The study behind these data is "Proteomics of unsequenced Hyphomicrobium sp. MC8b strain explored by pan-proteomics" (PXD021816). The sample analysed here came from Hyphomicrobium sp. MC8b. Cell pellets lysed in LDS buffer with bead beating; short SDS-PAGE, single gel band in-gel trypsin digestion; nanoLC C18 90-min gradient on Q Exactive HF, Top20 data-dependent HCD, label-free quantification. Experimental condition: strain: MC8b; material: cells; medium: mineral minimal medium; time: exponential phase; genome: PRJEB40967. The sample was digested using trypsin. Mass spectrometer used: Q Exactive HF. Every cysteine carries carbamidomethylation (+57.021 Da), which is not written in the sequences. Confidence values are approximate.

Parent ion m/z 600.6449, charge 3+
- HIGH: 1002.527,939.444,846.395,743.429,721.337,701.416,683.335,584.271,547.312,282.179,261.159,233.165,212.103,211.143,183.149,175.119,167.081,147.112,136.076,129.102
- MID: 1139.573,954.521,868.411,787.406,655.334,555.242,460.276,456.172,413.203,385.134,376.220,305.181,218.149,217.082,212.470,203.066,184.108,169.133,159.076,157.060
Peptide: no reliable match